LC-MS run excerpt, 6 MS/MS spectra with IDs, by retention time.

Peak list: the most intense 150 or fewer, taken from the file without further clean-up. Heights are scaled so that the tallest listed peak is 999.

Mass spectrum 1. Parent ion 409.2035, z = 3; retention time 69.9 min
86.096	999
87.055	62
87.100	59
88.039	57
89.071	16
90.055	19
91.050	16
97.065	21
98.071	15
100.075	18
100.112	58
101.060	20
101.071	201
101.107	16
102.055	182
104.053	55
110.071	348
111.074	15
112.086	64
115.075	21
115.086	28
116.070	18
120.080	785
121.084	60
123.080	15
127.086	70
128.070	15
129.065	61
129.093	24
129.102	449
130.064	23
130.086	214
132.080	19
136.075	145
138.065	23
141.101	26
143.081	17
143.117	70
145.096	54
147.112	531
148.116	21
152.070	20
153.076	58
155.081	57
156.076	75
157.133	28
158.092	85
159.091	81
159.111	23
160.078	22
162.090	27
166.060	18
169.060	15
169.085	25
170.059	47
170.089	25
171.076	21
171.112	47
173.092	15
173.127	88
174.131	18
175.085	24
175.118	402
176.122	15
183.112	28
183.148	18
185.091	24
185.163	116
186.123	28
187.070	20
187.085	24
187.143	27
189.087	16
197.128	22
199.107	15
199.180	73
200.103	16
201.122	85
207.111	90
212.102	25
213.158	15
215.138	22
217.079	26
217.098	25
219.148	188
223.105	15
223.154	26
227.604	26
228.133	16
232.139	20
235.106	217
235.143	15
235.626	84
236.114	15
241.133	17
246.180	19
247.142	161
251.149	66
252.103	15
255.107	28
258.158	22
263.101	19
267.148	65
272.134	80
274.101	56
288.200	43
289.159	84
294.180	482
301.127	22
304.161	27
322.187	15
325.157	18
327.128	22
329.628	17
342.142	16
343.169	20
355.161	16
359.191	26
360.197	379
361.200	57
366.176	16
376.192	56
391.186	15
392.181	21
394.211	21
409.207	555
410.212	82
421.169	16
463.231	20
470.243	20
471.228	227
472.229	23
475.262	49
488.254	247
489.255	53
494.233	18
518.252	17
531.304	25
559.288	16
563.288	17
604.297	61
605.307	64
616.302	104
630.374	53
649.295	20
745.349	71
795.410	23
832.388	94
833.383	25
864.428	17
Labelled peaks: imm(N) = 87.06, imm(Q) = 101.07, imm(E) = 102.06, imm(R-NH3) = 112.09, imm(F) = 120.08, imm(F)+i = 121.08, y1-NH3 = 158.09, y1 = 175.12, y1+i = 176.12, a2 = 219.15, y4-NH3^2 = 236.11, b2 = 247.14, y2-NH3 = 272.13, int(SEG) = 274.10, y2 = 289.16, y3-NH3 = 343.17, y3 = 360.20, y3+i = 361.20, b3 = 394.21, int(FSEG) = 421.17, b4-H2O = 463.23, y4-H2O = 470.24, y4-NH3 = 471.23, y4-NH3+i = 472.23, y4 = 488.25, y4+i = 489.26, y5 = 559.29, b6-H2O = 649.30, y7 = 745.35, y8 = 832.39
Peptide: VFFSEGAQANR
Chance of being right: 99%
PTMs: none; Molecular formula: C54H80N16O17

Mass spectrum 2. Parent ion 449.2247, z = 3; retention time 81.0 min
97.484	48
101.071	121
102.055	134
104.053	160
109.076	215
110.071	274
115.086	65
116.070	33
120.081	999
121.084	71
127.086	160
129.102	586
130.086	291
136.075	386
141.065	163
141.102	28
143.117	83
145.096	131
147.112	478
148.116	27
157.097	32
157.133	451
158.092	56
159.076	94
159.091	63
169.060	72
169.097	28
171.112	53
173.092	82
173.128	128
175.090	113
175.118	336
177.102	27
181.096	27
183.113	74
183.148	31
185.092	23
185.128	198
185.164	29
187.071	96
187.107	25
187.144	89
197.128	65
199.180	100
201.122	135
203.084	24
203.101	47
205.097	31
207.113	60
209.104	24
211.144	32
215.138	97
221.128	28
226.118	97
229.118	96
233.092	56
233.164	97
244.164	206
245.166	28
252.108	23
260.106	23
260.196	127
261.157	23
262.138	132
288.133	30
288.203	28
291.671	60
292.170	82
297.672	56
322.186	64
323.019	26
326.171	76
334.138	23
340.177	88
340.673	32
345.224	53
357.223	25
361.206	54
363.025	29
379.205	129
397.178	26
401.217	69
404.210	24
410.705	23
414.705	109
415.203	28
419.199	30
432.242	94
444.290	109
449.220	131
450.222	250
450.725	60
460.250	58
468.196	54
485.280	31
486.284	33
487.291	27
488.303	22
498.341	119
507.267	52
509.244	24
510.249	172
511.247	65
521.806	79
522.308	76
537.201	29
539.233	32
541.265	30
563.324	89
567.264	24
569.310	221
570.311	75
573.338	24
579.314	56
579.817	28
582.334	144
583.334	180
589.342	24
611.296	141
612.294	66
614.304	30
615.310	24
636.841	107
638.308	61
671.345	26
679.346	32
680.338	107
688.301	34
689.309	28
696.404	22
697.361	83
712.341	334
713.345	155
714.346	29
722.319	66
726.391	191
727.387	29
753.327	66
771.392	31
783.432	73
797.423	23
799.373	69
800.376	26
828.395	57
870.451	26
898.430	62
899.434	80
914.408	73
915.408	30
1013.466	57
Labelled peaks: imm(Q) = 101.07, a1 = 102.06, imm(M) = 104.05, imm(H) = 110.07, imm(F) = 120.08, imm(F)+i = 121.08, y1-H2O = 129.10, y1-NH3 = 130.09, y1 = 147.11, y1+i = 148.12, a2 = 159.08, b2-H2O = 169.06, b2 = 187.07, y2 = 262.14, b3 = 334.14, y6-H2O^2 = 340.18, y6-NH3^2 = 340.67, y3 = 361.21, y7^2 = 414.71, y7^2+i = 415.20, y4 = 432.24, precursor^3 = 449.22, int(AMQH) = 468.20, y5 = 569.31, y5+i = 570.31, y6-H2O = 679.35, y6-NH3 = 680.34, y6 = 697.36, y7 = 828.40, y8 = 899.43, b8 = 914.41, b8+i = 915.41
Peptide: EGFLAMQHAVDK
Chance of being right: 99%
PTMs: none; Molecular formula: C59H92N16O18S
Probably co-isolated: ALTTMGFR/2 at m/z 448.74, with y1 = 175.12, b2 = 185.13, y2 = 322.19, y3 = 379.21, y4 = 510.25, y5 = 611.30, y6 = 712.34

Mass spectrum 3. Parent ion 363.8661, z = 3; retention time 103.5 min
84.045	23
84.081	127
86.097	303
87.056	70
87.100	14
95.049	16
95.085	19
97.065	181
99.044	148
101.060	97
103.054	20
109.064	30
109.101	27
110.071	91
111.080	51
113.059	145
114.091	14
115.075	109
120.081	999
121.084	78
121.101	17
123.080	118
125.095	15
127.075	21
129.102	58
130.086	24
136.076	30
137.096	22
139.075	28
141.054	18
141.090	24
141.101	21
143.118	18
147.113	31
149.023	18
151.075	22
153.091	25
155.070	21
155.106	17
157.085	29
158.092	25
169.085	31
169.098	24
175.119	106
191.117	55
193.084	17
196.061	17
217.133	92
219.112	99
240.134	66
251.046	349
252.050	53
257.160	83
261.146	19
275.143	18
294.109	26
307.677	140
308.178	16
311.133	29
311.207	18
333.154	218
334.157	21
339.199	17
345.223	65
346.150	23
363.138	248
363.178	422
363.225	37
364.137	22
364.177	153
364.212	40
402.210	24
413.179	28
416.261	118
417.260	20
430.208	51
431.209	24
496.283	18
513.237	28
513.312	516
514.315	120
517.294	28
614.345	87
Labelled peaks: imm(N) = 87.06, imm(F) = 120.08, imm(F)+i = 121.08, int(PA-CO) = 141.10, y1-NH3 = 158.09, int(PA) = 169.10, y1 = 175.12, a2 = 191.12, b2 = 219.11, int(PAA) = 240.13, y5^2 = 257.16, b3 = 333.15, b3+i = 334.16, int(PAAV) = 339.20, y3 = 345.22, a4 = 402.21, b4-NH3 = 413.18, y4 = 416.26, b4 = 430.21, b4+i = 431.21, y5-NH3 = 496.28, y5 = 513.31, y5+i = 514.32
Peptide: FANPFPAAVR
Chance of being right: 99%
PTMs: none; Molecular formula: C52H76N14O12

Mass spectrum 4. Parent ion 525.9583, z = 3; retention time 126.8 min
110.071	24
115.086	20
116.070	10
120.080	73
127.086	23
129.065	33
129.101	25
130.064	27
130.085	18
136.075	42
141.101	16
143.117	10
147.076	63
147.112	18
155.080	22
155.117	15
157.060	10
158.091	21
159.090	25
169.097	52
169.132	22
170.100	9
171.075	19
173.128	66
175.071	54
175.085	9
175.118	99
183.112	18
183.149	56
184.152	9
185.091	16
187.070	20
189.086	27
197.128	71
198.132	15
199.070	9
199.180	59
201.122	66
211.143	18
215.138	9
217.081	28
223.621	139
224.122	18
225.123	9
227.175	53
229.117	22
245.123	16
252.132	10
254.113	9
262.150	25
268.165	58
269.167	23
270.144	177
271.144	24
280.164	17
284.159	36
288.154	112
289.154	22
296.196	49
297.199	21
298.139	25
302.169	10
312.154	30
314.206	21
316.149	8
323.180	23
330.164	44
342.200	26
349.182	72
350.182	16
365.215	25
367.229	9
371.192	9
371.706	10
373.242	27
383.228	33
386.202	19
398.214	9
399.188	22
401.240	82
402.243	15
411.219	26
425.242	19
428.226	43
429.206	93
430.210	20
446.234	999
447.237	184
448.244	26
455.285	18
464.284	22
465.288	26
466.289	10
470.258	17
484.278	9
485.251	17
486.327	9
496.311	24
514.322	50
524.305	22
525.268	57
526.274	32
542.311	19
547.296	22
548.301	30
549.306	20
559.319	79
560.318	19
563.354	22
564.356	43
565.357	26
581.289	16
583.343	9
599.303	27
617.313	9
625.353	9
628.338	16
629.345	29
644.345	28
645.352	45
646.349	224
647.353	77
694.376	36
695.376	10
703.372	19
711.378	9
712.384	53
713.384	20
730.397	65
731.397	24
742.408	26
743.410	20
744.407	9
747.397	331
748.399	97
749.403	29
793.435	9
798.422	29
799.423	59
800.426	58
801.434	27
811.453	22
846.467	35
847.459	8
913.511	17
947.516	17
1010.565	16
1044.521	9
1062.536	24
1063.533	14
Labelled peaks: a2 = 147.08, b2-H2O = 157.06, y1-NH3 = 158.09, int(TS-H2O) = 171.08, int(SL-CO) = 173.13, b2 = 175.07, y1 = 175.12, int(SL-H2O) = 183.11, int(IP-CO) = 183.15, int(IP-CO)+i = 184.15, int(PS) = 185.09, int(TS) = 189.09, int(DT-H2O) = 199.07, int(LL-CO) = 199.18, int(SL) = 201.12, int(IP) = 211.14, int(DT) = 217.08, y4^2 = 223.62, y4^2+i = 224.12, int(LL) = 227.18, int(LD) = 229.12, y2-NH3 = 245.12, y2 = 262.15, b3-H2O = 270.14, b3-H2O+i = 271.14, y5^2 = 280.16, int(TVT-H2O) = 284.16, b3 = 288.15, int(SLL-H2O) = 296.20, int(SLL-H2O)+i = 297.20, int(DTV-H2O) = 298.14, int(TVT) = 302.17, int(LDT-H2O) = 312.15, int(SLL) = 314.21, int(DTV) = 316.15, int(LDT) = 330.16, int(LLD) = 342.20, y3 = 349.18, y3+i = 350.18, a4 = 373.24, b4-H2O = 383.23, b4 = 401.24, b4+i = 402.24, y4-H2O = 428.23, y4-NH3 = 429.21, y4-NH3+i = 430.21, y4 = 446.23, y4+i = 447.24, y4+2i = 448.24, int(LLLD) = 455.29, a5 = 486.33, b5-H2O = 496.31, b5 = 514.32, y5 = 559.32, y5+i = 560.32, y6-H2O = 628.34, b6 = 629.35, y6 = 646.35, y6+i = 647.35, b7-H2O = 712.38, b7-H2O+i = 713.38, b7 = 730.40, b7+i = 731.40, y7 = 747.40, y7+i = 748.40, y7+2i = 749.40, b8-H2O = 811.45, y8 = 846.47, y9 = 947.52, y10-H2O = 1044.52, y10 = 1062.54, y10+i = 1063.53
Peptide: SSLLLDTVTSIPSSR
Chance of being right: 99%
PTMs: none; Molecular formula: C67H118N18O25

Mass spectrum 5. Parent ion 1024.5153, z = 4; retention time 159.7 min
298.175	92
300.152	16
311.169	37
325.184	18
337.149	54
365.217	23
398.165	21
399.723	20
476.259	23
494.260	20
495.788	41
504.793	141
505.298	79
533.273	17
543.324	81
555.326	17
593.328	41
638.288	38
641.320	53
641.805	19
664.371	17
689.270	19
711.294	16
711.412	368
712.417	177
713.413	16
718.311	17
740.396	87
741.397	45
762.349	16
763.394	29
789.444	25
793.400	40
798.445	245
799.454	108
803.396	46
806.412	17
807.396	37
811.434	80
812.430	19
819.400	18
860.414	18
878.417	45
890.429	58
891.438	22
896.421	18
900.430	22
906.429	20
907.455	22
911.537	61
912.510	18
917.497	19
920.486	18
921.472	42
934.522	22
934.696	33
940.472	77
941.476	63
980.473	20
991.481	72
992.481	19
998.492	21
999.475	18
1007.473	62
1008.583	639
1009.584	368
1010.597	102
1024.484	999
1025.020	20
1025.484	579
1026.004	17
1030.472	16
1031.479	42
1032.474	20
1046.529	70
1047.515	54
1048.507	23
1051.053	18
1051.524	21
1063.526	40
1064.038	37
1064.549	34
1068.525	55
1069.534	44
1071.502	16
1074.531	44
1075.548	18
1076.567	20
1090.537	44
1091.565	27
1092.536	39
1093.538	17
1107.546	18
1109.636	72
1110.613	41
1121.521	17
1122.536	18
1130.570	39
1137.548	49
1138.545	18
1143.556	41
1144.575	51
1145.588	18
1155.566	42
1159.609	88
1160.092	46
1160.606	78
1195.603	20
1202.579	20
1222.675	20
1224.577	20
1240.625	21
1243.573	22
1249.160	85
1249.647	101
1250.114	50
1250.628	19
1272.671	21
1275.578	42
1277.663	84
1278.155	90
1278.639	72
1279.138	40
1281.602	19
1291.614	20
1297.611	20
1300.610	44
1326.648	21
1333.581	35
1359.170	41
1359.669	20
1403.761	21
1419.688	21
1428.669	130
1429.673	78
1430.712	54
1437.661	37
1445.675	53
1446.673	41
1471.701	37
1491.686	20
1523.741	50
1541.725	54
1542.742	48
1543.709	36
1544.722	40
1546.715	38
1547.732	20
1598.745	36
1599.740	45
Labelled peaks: int(PLS) = 298.18, int(LGPG) = 325.18, int(PPGL) = 365.22, int(PGNE) = 398.17, y8^2 = 399.72, int(PPGLE) = 494.26, y10-H2O^2 = 495.79, y10^2 = 504.79, y10^2+i = 505.30, y5 = 543.32, y11^2 = 555.33, int(PPGLEV) = 593.33, b6 = 641.32, y7 = 711.41, y7+i = 712.42, b7 = 740.40, b7+i = 741.40, y8 = 798.45, y8+i = 799.45, b8 = 811.43, b8+i = 812.43, y9 = 911.54, b9 = 940.47, b9+i = 941.48, y10 = 1008.58, y10+i = 1009.58, b10-NH3 = 1051.52, b10 = 1068.53, b10+i = 1069.53, y11 = 1109.64, b11-H2O = 1137.55, b11-H2O+i = 1138.55, b11 = 1155.57, b12-H2O = 1224.58, y24-NH3^2 = 1240.63, y24^2 = 1249.16, y25^2 = 1277.66, y25^2+i = 1278.16, b13-H2O = 1281.60, b14 = 1428.67, b14+i = 1429.67, b15-H2O = 1523.74, b15 = 1541.73, b15+i = 1542.74, b16 = 1598.75, b16+i = 1599.74
Peptide: FPPGLEVAEQSSGELGPGNEPAAHSLWDLTPLSPAPLASR
Chance of being right: 90%
PTMs: none; Molecular formula: C183H280N48O59

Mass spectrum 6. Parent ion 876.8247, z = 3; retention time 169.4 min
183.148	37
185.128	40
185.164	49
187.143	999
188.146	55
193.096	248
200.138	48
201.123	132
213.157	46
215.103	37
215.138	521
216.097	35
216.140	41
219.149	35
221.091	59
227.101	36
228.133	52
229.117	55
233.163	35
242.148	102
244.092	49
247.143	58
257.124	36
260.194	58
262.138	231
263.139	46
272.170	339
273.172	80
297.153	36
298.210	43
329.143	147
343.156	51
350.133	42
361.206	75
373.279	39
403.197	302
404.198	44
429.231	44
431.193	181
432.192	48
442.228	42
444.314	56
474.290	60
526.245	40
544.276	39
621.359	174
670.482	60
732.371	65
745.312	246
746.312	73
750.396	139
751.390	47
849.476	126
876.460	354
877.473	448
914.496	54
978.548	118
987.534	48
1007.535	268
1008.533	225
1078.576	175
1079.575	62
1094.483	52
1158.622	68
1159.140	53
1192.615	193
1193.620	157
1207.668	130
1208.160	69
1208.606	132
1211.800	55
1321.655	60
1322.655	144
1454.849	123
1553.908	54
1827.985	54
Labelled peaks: y3^2 = 187.14, b2 = 215.14, b2+i = 216.14, y2 = 260.19, int(LLA) = 298.21, int(VDN) = 329.14, y3 = 373.28, b4 = 429.23, int(LVDN) = 442.23, y4 = 444.31, b5-NH3 = 526.25, y6 = 670.48, y21^2 = 1207.67, y21^2+i = 1208.16, y13 = 1454.85, y14 = 1553.91
Peptide: TLVDNIQQYVEDGKNQLLLALLK
Chance of being right: 90%
PTMs: none; Molecular formula: C118H198N30O37

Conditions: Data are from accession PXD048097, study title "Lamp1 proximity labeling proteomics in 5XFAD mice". Sample organism: Mus musculus. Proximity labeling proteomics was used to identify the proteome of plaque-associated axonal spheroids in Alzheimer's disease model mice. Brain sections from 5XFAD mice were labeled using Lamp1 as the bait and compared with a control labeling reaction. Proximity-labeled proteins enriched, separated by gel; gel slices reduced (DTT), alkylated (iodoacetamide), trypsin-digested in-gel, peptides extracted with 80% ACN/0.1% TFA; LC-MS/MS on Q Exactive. Proteolytic enzyme: trypsin. The instrument in this experiment was Q Exactive; ions were fragmented by HCD.